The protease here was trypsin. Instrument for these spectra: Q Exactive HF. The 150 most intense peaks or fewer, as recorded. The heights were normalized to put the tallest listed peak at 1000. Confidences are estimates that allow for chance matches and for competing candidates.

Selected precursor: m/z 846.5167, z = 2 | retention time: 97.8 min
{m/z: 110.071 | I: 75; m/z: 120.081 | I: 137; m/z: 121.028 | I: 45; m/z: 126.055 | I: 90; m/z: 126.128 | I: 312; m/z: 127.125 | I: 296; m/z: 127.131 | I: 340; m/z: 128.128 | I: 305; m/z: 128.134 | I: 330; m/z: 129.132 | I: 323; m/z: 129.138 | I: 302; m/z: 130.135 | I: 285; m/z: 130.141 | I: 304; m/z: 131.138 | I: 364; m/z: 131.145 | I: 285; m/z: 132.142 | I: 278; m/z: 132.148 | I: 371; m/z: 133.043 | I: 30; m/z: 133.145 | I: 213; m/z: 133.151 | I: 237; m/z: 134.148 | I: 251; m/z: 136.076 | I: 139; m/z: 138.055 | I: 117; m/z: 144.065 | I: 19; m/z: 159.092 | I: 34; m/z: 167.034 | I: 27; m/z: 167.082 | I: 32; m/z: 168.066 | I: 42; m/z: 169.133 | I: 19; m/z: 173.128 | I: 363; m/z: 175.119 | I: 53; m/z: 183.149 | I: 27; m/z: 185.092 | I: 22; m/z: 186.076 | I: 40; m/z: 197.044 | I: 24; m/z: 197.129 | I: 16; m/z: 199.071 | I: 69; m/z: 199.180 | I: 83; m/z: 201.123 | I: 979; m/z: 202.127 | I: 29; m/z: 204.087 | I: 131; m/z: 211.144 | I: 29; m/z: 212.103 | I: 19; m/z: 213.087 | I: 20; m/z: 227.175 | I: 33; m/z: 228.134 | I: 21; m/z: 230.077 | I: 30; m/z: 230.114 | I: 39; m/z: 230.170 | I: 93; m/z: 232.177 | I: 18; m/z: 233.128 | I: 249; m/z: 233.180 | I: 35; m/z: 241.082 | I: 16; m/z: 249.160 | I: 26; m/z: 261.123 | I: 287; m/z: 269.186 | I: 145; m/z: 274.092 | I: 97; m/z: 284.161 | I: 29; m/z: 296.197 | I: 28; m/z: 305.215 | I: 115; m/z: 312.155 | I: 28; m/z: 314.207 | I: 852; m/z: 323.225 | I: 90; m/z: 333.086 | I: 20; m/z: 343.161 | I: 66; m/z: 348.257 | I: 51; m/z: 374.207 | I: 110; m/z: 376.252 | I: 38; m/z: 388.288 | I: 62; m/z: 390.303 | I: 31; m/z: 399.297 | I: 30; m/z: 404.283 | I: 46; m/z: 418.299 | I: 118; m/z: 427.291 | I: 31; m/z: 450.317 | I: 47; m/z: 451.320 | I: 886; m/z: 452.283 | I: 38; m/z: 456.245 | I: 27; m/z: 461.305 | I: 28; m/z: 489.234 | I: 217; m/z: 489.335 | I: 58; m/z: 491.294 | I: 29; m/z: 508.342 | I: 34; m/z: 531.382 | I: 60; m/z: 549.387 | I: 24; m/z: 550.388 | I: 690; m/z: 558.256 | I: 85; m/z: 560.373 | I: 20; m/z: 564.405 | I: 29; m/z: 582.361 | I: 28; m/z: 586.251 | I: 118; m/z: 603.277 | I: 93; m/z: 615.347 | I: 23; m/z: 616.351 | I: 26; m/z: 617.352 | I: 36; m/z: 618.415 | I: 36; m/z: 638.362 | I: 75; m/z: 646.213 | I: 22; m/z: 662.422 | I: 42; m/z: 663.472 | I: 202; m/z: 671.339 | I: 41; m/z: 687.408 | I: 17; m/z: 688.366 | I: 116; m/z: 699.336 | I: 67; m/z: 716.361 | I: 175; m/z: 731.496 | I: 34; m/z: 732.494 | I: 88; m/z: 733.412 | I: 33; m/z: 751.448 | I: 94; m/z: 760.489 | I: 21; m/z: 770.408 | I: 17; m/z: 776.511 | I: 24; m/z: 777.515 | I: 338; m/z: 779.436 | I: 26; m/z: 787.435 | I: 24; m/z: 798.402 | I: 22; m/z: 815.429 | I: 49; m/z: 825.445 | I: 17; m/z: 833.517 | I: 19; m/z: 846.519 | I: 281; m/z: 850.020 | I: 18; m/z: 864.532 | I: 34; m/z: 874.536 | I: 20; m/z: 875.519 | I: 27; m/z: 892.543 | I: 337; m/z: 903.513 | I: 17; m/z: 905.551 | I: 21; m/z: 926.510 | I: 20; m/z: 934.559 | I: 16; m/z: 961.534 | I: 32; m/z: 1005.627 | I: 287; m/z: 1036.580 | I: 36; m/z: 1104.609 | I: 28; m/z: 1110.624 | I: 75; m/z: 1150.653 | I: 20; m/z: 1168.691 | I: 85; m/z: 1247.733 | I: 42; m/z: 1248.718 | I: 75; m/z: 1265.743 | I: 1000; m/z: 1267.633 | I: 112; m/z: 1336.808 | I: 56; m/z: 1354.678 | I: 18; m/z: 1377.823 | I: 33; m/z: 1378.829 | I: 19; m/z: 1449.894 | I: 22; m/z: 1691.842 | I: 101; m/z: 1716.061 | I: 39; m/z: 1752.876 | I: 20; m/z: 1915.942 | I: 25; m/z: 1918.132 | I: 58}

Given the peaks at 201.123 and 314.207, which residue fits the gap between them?
The residue mass of leucine or isoleucine (L/I) is 113.084, which matches the gap of 113.084.

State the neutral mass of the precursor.
1691.019 Da = 2 × (m/z − 1.00728).

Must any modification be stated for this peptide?
Yes, record a TMTpro tag on K12.

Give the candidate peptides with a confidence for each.
SLLIPYLDNLVK[+304.2071]
Confidence in the match: high, 99%

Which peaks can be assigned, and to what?
reporter 126.13; reporter 127.13; reporter 127.13; reporter 128.13; reporter 128.13; reporter 129.13; reporter 129.14; reporter 130.14; reporter 130.14; reporter 131.14; reporter 131.15; reporter 132.14; reporter 132.15; reporter 133.15; reporter 133.15; reporter 134.15; imm Y 136.08; a2 173.13; internal IP-CO 183.15; internal LL-CO 199.18; b2 201.12; b2 iso1 202.13; internal IP 211.14; internal LL 227.18; internal NL 228.13; internal DN 230.08; internal PY-CO 233.13; internal PY 261.12; b3-H2O 296.20; cleaved tag 305.22; b3 314.21; internal LDN 343.16; internal IPY 374.21; a4 399.30; b4 427.29; y1 451.32; internal LDNL 456.25; internal PYLD 489.23; y2 550.39; internal PYLDN 603.28; y3 663.47; b6 687.41; internal PYLDNL 716.36; y4-NH3 760.49; y4 777.52; precursor²⁺ 846.52; y5-H2O 874.54; y5-NH3 875.52; y5 892.54; y6 1005.63; y7 1168.69; y8-H2O 1247.73; y8-NH3 1248.72; y8 1265.74

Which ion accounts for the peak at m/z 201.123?
m/z 201.123: b2, the first 2 residues (SL), charge 1+.